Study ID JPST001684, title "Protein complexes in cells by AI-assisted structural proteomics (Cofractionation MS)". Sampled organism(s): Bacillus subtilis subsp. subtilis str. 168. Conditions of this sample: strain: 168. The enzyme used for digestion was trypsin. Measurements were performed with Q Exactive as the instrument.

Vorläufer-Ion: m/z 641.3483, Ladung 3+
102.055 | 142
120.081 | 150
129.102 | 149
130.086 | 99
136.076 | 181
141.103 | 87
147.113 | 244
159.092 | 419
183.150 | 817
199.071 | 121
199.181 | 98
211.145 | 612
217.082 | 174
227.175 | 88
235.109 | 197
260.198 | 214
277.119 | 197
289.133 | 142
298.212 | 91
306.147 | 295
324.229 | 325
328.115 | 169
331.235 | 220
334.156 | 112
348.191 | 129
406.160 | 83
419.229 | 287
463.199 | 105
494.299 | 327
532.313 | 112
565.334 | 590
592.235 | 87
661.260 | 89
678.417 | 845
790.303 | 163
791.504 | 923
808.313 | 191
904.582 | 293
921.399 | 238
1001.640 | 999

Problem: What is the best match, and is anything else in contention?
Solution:
1) WFEESELPLLLAYALK, 99%

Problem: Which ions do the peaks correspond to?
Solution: imm. E (102.055) | imm. F (120.081) | y1-H2O (129.102) | y1-NH3 (130.086) | imm. Y (136.076) | y1 (147.113) | imm. W (159.092) | int(LP-CO) (183.150) | int(ES-H2O) (199.071) | int(LL-CO) (199.181) | int(LP) (211.145) | int(ES) (217.082) | int(LL) (227.175) | int(AY) (235.109) | y2 (260.198) | int(FE) (277.119) | int(LLA) (298.212) | int(AYA) (306.147) | int(LPL) (324.229) | y3 (331.235) | b2 (334.156) | int(LAY) (348.191) | int(FEE) (406.160) | int(LAYA) (419.229) | b3 (463.199) | y4 (494.299) | y5 (565.334) | b4 (592.235) | b5-H2O (661.260) | y6 (678.417) | b6-H2O (790.303) | y7 (791.504) | b6 (808.313) | y8 (904.582) | b7 (921.399) | y9 (1001.640)

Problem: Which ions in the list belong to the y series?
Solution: y1, y2, y3, y4, y5, y6, y7, y8 and y9.

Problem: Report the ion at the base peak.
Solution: m/z: 1001.640 | Ion: y9 | Description: the last 9 residues (PLLLAYALK), charge 1+

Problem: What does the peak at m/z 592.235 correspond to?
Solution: For m/z 592.235, the assignment is b4: the first 4 residues (WFEE), charge 1+.

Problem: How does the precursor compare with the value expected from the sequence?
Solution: Referenced to the computed m/z of 641.3485, the error is -0.3 ppm.